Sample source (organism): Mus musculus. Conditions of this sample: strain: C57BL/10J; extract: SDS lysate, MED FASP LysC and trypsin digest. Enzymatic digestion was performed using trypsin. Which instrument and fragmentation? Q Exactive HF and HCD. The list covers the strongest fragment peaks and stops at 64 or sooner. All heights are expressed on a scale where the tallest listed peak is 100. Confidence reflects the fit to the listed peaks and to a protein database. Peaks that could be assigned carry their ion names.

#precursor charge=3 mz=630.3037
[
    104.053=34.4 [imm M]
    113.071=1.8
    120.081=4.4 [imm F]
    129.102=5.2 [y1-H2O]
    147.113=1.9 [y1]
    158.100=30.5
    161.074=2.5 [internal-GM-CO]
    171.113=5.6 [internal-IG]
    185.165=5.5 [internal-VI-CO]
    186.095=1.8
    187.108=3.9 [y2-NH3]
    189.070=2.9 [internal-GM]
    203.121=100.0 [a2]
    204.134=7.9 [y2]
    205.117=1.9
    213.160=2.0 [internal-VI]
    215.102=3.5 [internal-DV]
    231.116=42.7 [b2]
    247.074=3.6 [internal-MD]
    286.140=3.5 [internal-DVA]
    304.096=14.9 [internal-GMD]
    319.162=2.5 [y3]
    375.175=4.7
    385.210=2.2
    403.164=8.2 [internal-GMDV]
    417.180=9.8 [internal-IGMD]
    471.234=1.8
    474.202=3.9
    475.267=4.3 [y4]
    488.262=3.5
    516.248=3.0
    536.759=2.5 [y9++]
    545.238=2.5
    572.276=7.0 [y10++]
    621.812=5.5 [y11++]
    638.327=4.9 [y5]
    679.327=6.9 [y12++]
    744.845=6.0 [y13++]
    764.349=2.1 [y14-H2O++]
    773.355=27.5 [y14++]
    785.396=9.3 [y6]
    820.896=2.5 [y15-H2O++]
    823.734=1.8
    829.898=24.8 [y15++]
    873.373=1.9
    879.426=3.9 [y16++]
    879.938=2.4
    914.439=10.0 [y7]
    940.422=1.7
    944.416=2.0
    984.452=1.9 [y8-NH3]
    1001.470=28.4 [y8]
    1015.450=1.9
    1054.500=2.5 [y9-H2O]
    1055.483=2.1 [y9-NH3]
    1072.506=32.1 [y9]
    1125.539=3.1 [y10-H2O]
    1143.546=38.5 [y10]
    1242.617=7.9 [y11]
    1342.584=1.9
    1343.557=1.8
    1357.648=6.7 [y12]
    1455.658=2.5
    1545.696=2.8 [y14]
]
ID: MVIGMDVAASEFYRDGK (99%)
Formula: C82H129N21O26S2
Share of listed intensity explained: 87%
Measured neutral mass: 1887.889 Da